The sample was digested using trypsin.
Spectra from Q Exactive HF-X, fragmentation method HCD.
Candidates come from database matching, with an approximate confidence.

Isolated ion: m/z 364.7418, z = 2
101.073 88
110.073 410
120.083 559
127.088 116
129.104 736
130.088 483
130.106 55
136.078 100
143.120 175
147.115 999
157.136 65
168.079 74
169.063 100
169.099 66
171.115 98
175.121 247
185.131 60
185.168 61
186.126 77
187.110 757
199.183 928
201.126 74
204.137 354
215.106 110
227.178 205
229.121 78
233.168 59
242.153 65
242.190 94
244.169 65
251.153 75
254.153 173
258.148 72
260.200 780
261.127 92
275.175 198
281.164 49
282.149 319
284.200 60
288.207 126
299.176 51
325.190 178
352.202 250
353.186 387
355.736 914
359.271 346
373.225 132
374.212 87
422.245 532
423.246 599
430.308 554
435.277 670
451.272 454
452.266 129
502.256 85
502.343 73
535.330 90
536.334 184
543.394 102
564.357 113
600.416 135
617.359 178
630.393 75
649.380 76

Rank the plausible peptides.
- QGLAVLK (confident, 99%)

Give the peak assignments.
147.115 (y1), 260.200 (y2), 359.271 (y3), 430.308 (y4), 543.394 (y5), 600.416 (y6), 299.176 (b3), 129.104 (y1-H2O), 130.088 (y1-NH3), 242.190 (y2-H2O), 168.079 (b2-H2O), 169.063 (b2-NH3), 281.164 (b3-H2O), 282.149 (b3-NH3), 352.202 (b4-H2O), 353.186 (b4-NH3), 451.272 (b5-H2O), 564.357 (b6-H2O), 101.073 (a1), 355.736 (parent-H2O++), 242.153 (internal GLA), 284.200 (internal LAV), 130.106 (y1-H2O isotope)

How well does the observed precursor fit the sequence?
Compared with the calculated m/z (364.7369), the error amounts to +13.5 ppm.